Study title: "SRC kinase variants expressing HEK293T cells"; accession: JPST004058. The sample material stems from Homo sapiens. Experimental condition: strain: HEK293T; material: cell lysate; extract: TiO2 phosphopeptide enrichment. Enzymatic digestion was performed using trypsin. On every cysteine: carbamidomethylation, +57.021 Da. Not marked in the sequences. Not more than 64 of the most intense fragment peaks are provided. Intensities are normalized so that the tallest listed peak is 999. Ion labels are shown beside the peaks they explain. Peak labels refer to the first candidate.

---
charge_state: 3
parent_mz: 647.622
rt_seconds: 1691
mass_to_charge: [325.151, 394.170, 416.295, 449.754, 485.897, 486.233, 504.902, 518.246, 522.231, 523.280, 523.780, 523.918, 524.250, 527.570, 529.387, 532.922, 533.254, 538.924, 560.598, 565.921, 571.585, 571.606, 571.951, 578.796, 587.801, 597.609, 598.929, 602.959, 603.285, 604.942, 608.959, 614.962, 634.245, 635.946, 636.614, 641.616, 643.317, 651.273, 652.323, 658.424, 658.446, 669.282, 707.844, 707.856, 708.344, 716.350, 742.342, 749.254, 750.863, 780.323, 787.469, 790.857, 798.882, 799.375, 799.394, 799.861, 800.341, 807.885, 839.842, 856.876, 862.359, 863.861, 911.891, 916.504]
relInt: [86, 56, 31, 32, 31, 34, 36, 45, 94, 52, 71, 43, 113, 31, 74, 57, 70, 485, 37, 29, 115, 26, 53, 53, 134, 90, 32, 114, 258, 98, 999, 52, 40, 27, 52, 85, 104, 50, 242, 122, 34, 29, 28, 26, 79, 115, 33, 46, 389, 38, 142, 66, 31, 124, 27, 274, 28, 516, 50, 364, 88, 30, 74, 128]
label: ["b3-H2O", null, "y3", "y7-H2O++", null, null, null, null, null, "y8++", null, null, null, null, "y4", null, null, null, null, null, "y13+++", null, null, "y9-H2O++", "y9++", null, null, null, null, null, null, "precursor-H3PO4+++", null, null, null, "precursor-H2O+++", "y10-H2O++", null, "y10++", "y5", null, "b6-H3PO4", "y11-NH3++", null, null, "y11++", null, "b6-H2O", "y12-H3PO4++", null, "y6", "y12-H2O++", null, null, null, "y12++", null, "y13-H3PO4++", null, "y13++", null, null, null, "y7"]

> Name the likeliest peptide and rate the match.
1. EVNS[+79.9663]QEEEEEELLRK - 99%